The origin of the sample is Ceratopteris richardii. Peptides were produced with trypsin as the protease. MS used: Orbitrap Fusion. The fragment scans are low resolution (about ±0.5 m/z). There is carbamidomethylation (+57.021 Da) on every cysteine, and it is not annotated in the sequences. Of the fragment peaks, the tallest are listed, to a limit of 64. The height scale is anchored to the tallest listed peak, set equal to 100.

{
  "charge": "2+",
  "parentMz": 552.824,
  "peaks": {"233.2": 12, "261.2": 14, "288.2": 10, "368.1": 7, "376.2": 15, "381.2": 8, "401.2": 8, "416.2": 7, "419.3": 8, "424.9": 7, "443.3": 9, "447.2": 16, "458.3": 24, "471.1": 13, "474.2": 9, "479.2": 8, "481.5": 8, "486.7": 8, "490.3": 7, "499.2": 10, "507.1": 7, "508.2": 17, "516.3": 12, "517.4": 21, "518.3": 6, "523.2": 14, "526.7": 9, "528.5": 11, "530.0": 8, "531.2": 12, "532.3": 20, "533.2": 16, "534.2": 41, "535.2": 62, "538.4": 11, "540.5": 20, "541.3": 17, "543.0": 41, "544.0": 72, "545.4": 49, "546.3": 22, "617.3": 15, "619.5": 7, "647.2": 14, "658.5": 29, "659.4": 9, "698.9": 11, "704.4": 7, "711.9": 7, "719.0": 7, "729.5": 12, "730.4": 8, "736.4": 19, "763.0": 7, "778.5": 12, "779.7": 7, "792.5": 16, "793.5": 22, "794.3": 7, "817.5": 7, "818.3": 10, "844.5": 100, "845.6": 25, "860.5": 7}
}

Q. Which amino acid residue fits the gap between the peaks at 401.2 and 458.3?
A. The gap amounts to 57.1; the matching residue is glycine (G) at residue mass 57.0.

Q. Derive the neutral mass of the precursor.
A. Computed: 1103.633 Da. Method: (m/z − 1.00728) × 2.

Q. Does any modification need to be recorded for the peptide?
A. No.

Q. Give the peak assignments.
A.
* 288.2 = y2 +LR
* 401.2 = y3 +I
* 458.3 = y4 +G
* 545.4 = y5 +S
* 658.5 = y6 +L
* 729.5 = y7 +A
* 844.5 = y8 +D
* 261.2 = b2 +FL
* 376.2 = b3 +D
* 447.2 = b4 +A
* 704.4 = b7 +LSG
* 817.5 = b8 +I
* 233.2 = a2
* 419.3 = a4
* 544.0 = precursor-H2O^2
* 546.3 = y5 13C
* 659.4 = y6 13C
* 845.6 = y8 13C

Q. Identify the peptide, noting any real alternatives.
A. FLDALSGILR [0.99]